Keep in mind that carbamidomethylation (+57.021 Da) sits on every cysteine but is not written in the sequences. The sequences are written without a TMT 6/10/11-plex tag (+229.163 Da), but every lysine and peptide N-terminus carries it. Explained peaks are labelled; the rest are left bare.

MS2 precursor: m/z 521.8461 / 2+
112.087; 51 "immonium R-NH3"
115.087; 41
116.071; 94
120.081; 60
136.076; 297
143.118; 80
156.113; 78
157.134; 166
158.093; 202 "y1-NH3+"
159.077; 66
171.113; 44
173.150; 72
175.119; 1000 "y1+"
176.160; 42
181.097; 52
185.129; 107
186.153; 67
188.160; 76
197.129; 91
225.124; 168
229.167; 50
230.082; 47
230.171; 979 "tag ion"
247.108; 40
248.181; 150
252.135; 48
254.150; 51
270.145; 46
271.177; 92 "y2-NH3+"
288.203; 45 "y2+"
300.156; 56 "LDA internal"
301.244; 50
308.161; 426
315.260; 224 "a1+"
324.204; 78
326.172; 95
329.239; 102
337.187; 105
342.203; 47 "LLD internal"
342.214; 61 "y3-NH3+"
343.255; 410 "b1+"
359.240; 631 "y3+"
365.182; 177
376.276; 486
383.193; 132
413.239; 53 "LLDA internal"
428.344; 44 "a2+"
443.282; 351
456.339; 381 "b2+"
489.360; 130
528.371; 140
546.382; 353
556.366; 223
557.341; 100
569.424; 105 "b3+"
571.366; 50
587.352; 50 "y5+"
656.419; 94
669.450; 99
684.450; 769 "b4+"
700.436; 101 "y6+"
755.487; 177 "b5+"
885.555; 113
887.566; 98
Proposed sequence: LLLDAIR - highly likely, 95%
Mods: only the fixed ones
Calculated mass: 1041.6749 Da
Explained intensity: 50%
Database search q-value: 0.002
Precursor neutral mass: 1041.678 Da
Order taken from the database: none

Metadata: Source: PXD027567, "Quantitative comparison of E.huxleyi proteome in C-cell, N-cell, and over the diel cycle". The sample was taken from Emiliania huxleyi. Cells sonicated in SDS buffer, FASP/on-filter tryptic digest, TMT labelling, C18 desalting; nanoLC (EASY-nLC 1000, C18, 4 h gradient) on Q Exactive HF. The protease here was trypsin. Fragmentation by HCD; spectra measured on Q Exactive HF.